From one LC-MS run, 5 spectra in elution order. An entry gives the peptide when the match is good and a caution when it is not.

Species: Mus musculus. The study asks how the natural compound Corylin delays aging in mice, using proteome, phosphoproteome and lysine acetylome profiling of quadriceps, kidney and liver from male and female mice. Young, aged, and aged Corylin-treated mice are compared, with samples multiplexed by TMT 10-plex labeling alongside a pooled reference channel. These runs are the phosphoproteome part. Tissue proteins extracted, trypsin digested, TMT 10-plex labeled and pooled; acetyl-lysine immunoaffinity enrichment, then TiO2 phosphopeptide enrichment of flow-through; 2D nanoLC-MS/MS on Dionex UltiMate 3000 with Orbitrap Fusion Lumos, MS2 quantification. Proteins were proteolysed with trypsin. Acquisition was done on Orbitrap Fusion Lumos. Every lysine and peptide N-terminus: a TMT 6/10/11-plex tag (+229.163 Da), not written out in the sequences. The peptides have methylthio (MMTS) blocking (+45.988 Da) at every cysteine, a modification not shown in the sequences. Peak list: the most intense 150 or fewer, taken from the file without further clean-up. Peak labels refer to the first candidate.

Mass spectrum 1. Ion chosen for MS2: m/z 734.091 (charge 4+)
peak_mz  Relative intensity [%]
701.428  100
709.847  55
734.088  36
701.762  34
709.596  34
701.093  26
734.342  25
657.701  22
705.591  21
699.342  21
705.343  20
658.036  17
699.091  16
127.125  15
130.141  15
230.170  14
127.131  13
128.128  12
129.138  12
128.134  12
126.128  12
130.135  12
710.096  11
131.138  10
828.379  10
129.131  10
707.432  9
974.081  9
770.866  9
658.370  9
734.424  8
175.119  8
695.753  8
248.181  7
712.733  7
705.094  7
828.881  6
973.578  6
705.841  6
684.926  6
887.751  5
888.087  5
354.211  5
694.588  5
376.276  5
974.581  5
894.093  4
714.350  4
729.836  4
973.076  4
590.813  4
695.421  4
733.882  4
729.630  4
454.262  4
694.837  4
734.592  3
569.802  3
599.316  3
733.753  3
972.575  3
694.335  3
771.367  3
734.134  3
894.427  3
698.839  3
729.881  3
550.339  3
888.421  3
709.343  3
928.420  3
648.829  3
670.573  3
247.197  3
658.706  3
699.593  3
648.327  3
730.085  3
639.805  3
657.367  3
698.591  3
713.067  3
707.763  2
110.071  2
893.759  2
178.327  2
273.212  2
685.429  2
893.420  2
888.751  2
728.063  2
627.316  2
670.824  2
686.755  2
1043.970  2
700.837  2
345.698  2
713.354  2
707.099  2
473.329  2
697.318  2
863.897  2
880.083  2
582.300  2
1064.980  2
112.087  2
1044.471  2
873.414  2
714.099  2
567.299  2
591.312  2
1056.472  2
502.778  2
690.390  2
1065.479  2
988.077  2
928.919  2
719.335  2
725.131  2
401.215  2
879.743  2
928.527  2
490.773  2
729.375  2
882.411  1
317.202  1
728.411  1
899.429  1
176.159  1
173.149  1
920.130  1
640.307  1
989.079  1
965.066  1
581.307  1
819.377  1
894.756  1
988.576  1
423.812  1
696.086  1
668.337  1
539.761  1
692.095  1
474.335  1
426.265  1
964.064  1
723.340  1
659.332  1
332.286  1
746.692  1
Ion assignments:
y1 175.119
y3 401.215
y5 599.316
y8++ 539.761
y10++ 639.805
y11++ 697.318
b1 317.202
b2 454.262
b4++ 354.211
b7++ 502.778
b8++ 567.299
b9++ 648.829
b10++ 713.354
b11++ 770.866
b12++ 828.379
b13++ 863.897
b14++ 928.420
y5-H2O 581.307
y6-H3PO4 668.337
y8-H3PO4++ 490.773
y10-H3PO4++ 590.813
y11-H3PO4++ 648.327
y18-H3PO4++ 1064.980
b4-NH3 690.390
b4-NH3++ 345.698
b12-H2O++ 819.377
a2 426.265
precursor-H3PO4++++ 709.596
precursor-NH3++++ 729.836
precursor++++ 734.088
imm H 110.071
imm R-NH3 112.087
tag ion 230.170
tag reporter 126.128
tag reporter 127.125
tag reporter 127.131
tag reporter 128.128
tag reporter 128.134
tag reporter 129.131
tag reporter 129.138
tag reporter 130.135
tag reporter 130.141
tag reporter 131.138
y10-H3PO4++ isotope 591.312
y10++ isotope 640.307
precursor-H3PO4++++ isotope 709.847
precursor-H3PO4++++ 2nd isotope 710.096
precursor-NH3++++ isotope 730.085
precursor++++ isotope 734.342
precursor++++ 2nd isotope 734.592
b11++ isotope 771.367
b12++ isotope 828.881
b14++ isotope 928.919
y18-H3PO4++ isotope 1065.479
Interpretation: SHPRPAEEYEDDAERRS[+79.9663]PTPER 95% or SHPRPAEEYEDDAERRSPT[+79.9663]PER 5%
Modified residues: phosphorylation on S17
Molecular formula: C116[13C]4H187N37[15N]O46P
Calculated mass: 2932.3304 Da
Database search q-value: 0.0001
Taxon: Mus musculus

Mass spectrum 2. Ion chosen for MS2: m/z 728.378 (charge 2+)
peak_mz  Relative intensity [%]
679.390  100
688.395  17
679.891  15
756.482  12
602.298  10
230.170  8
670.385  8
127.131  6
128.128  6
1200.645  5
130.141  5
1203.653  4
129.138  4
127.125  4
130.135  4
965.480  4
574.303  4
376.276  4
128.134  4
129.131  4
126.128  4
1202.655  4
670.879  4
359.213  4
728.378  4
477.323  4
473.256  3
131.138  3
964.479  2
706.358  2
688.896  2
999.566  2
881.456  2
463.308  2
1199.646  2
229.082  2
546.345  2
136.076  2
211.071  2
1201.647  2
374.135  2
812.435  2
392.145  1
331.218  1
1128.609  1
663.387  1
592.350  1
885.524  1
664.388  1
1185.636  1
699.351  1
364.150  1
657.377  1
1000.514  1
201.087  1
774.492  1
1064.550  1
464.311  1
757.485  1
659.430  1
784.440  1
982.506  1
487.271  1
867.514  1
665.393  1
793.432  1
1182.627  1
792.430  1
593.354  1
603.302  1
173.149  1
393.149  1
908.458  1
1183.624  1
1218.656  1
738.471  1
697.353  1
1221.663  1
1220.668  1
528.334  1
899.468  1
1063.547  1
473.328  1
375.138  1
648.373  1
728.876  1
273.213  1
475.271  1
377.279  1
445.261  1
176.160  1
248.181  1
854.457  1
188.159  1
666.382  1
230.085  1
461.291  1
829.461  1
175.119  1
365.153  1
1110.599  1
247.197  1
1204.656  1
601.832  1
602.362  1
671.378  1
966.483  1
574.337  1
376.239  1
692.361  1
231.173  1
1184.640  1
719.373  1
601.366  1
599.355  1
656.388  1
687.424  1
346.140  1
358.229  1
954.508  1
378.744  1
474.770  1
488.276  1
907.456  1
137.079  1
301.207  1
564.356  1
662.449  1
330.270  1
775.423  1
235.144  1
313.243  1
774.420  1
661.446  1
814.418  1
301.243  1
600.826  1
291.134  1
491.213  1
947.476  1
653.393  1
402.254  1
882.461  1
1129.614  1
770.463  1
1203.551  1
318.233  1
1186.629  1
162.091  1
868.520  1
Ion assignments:
y1 376.276
y2 477.323
y5 854.457
b1 359.213
b2 473.256
b3 602.298
b4 699.351
b5 812.435
y3-H3PO4 546.345
y4-H3PO4 659.430
y5-H3PO4 756.482
y5-H3PO4++ 378.744
y6-H3PO4 885.524
y7-H3PO4 999.566
b6-H3PO4 881.456
b7-H3PO4 982.506
a1 331.218
a2 445.261
a3 574.303
a5 784.440
precursor-H3PO4++ 679.390
precursor-H2O++ 719.373
precursor++ 728.378
tag ion 230.170
tag reporter 126.128
tag reporter 127.125
tag reporter 127.131
tag reporter 128.128
tag reporter 128.134
tag reporter 129.131
tag reporter 129.138
tag reporter 130.135
tag reporter 130.141
tag reporter 131.138
tag ion isotope 231.173
y1 isotope 377.279
b3 isotope 603.302
precursor-H3PO4++ isotope 679.891
precursor++ isotope 728.876
y5-H3PO4 isotope 757.485
b6-H3PO4 isotope 882.461
Interpretation: ENEPLS[+79.9663]TK 98%
Modified residues: phosphorylation on S6
Molecular formula: C54[13C]8H105N12[15N]2O23P
Calculated mass: 1454.7424 Da
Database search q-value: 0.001
Taxon: Mus musculus

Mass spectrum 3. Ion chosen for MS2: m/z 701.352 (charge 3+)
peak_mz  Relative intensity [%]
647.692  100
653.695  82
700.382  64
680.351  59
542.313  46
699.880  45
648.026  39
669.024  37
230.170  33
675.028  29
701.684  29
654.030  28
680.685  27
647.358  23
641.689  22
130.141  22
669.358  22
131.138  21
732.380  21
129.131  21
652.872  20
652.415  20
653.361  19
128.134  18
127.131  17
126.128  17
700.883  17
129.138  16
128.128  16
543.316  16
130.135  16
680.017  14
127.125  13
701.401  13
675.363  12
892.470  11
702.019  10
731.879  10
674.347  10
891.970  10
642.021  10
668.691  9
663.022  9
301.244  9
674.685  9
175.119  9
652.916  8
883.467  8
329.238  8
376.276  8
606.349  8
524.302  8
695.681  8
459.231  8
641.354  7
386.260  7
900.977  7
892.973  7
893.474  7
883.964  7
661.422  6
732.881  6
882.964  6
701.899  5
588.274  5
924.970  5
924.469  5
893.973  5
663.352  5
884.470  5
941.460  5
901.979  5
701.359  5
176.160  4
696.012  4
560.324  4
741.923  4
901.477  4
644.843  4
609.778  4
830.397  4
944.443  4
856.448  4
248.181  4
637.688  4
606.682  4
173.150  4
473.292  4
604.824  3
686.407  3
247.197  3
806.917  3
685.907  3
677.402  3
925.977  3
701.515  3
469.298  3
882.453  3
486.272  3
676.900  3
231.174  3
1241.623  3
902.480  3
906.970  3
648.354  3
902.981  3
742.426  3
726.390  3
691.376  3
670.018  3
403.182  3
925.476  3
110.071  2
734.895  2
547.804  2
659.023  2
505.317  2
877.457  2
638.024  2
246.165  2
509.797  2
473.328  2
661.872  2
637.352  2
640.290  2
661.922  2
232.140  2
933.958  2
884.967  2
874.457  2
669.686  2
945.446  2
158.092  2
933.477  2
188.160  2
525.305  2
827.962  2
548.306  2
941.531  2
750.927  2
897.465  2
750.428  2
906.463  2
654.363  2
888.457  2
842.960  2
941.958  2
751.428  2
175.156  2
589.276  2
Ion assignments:
y1 175.119
y11++ 731.879
b1 329.238
b2 386.260
b3 473.292
b4 640.290
b6++ 547.804
b7++ 604.824
y1-NH3 158.092
y5-CH4SO 459.231
y6-CH4SO 588.274
y8-CH4SO 830.397
y9-CH4SO 944.443
y10-H2O++ 674.347
y11-CH4SO++ 699.880
b4-H3PO4 542.313
b9-H3PO4++ 676.900
a1 301.244
precursor-H3PO4+++ 668.691
precursor-CH4SO+++ 680.017
tag ion 230.170
tag reporter 126.128
tag reporter 127.125
tag reporter 127.131
tag reporter 128.128
tag reporter 128.134
tag reporter 129.131
tag reporter 129.138
tag reporter 130.135
tag reporter 130.141
tag reporter 131.138
tag ion isotope 231.174
b4-H3PO4 isotope 543.316
b6++ isotope 548.306
y6-CH4SO isotope 589.276
b9-H3PO4++ isotope 677.402
y11-CH4SO++ isotope 700.382
y11-CH4SO++ 2nd isotope 700.883
y9-CH4SO isotope 945.446
Interpretation: VGSS[+79.9663]PKNLEEGGSM[+15.9949]R 85% or VGSSPKNLEEGGS[+79.9663]M[+15.9949]R 10%
Modified residues: phosphorylation on S4 and oxidation on M14
Molecular formula: C78[13C]8H147N22[15N]2O32PS
Calculated mass: 2101.0281 Da
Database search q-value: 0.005
Taxon: Mus musculus

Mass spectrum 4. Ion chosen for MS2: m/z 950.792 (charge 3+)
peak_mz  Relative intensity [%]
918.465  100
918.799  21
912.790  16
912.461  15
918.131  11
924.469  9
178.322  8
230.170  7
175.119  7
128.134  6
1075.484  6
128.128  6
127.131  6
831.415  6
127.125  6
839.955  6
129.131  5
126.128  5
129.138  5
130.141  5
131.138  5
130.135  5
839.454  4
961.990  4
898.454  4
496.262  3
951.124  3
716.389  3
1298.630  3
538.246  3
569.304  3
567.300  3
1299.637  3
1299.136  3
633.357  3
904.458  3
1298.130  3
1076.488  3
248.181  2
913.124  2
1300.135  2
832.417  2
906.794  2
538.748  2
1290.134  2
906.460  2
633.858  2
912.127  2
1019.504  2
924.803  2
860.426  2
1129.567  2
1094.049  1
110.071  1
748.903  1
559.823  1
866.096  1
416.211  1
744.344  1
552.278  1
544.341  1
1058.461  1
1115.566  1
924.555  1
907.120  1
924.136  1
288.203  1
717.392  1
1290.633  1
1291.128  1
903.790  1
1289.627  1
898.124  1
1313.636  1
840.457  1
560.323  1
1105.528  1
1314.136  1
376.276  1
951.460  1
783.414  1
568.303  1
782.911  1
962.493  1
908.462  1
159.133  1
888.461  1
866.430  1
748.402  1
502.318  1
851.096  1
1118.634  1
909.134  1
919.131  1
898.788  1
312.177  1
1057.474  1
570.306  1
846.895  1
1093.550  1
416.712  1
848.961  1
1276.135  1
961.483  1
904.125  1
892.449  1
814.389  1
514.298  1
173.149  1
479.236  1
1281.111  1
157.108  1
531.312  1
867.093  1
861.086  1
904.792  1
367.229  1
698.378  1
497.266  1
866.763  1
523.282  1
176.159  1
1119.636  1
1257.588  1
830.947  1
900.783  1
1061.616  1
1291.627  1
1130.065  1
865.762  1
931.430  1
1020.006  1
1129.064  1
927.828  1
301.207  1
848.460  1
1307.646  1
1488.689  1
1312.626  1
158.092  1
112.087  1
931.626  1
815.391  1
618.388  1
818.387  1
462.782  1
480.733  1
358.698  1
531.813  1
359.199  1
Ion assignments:
y1 175.119
y2 312.177
y4 496.262
y5 567.300
y6 924.555
y6++ 462.782
y7 1061.616
y7++ 531.312
y8 1118.634
y8++ 559.823
y9++ 633.357
y11++ 748.402
b1 301.207
b3 544.341
b5 716.389
b5++ 358.698
b6 831.415
b6++ 416.211
b7++ 480.733
b8 1075.484
b8++ 538.246
y1-H2O 157.108
y1-NH3 158.092
y4-NH3 479.236
y12-H3PO4++ 782.911
y13-H3PO4++ 839.454
y15-H3PO4++ 961.483
b5-H2O 698.378
b6-NH3 814.389
b8-H2O 1057.474
b8-NH3 1058.461
b10-H3PO4 1257.588
b12-H3PO4++ 744.344
b16-H3PO4++ 1093.550
b17-H3PO4++ 1129.064
b20-H3PO4++ 1289.627
precursor-H3PO4+++ 918.131
imm H 110.071
imm R-NH3 112.087
tag ion 230.170
tag reporter 126.128
tag reporter 127.125
tag reporter 127.131
tag reporter 128.128
tag reporter 128.134
tag reporter 129.131
tag reporter 129.138
tag reporter 130.135
tag reporter 130.141
tag reporter 131.138
b6++ isotope 416.712
y4 isotope 497.266
y7++ isotope 531.813
b8++ isotope 538.748
y8++ isotope 560.323
y5 isotope 568.303
y9++ isotope 633.858
b5 isotope 717.392
y11++ isotope 748.903
y12-H3PO4++ isotope 783.414
b6-NH3 isotope 815.391
b6 isotope 832.417
y13-H3PO4++ isotope 839.955
y13-H3PO4++ 2nd isotope 840.457
b8 isotope 1076.488
b16-H3PO4++ isotope 1094.049
y8 isotope 1119.636
b17-H3PO4++ isotope 1129.567
b17-H3PO4++ 2nd isotope 1130.065
b20-H3PO4++ isotope 1290.134
b20-H3PO4++ 2nd isotope 1290.633
b20-H3PO4++ 3rd isotope 1291.128
Interpretation: ASRGDDEDIS[+79.9663]TEFGHKAPSHR 70% or ASRGDDEDIST[+79.9663]EFGHKAPSHR 25%
Taxon: Mus musculus

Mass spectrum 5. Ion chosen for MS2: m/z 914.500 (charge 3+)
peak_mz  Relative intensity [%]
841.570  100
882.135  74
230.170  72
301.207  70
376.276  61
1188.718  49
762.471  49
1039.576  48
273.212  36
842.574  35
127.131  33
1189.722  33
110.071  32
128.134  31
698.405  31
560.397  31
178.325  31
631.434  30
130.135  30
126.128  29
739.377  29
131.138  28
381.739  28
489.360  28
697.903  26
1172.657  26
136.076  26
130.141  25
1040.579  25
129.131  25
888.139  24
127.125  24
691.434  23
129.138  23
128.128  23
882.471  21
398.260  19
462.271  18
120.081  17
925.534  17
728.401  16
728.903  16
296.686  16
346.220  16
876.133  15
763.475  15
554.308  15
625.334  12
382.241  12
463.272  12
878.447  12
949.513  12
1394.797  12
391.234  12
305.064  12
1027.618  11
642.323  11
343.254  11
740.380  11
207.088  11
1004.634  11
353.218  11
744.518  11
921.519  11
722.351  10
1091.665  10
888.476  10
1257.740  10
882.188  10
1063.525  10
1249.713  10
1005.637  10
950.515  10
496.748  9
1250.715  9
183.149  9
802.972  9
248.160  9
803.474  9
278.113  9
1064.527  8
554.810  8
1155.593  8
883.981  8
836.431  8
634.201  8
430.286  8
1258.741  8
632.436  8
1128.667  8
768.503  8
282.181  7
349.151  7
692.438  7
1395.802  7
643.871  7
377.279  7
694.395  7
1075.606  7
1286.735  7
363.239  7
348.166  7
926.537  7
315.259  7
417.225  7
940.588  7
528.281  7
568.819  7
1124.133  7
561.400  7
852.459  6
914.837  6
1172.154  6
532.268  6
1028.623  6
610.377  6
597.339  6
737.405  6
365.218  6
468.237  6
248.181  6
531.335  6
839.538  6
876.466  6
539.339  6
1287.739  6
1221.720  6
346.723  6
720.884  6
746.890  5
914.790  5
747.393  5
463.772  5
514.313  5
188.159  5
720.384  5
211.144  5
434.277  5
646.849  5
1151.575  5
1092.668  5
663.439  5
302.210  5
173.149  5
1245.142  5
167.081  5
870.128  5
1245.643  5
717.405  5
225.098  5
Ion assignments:
y1 376.276
y2 489.360
y3 560.397
y4 631.434
y5 744.518
y6 841.570
y7 1004.634
y8 1091.665
y9 1188.718
y11++ 746.890
b1 301.207
b2 398.260
b5 691.434
b6 762.471
b7 925.534
b8 1039.576
b10 1249.713
y10-H3PO4 1257.740
y11-H3PO4 1394.797
y11-H3PO4++ 697.903
y13-H3PO4++ 802.972
y20-H3PO4++ 1172.154
b12-H3PO4++ 728.401
a1 273.212
a5 663.439
a10 1221.720
int. PI-CO 183.149
int. PI 211.144
int. YN 278.113
int. PLA 282.181
int. HS[+79.9663] 305.064
int. AYN 349.151
int. PLAA 353.218
int. PPVA 365.218
int. PPPV 391.234
int. PPPVA 462.271
int. PPVAY 528.281
int. PPPVAY 625.334
int. PPVAYN 642.323
imm H 110.071
imm Y 136.076
tag ion 230.170
tag reporter 126.128
tag reporter 127.125
tag reporter 127.131
tag reporter 128.128
tag reporter 128.134
tag reporter 129.131
tag reporter 129.138
tag reporter 130.135
tag reporter 130.141
tag reporter 131.138
b1 isotope 302.210
y1 isotope 377.279
y3 isotope 561.400
y4 isotope 632.436
b5 isotope 692.438
y11-H3PO4++ isotope 698.405
b12-H3PO4++ isotope 728.903
y11++ isotope 747.393
b6 isotope 763.475
y13-H3PO4++ isotope 803.474
y6 isotope 842.574
b7 isotope 926.537
y7 isotope 1005.637
b8 isotope 1040.579
y8 isotope 1092.668
y9 isotope 1189.722
b10 isotope 1250.715
y10-H3PO4 isotope 1258.741
y11-H3PO4 isotope 1395.802
Interpretation: APPPVAYNPIHS[+79.9663]PSYPLAAIK 99%
Modified residues: phosphorylation on S12
Molecular formula: C121[13C]8H200N27[15N]2O34P
Calculated mass: 2740.4759 Da
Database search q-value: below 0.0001
Taxon: Mus musculus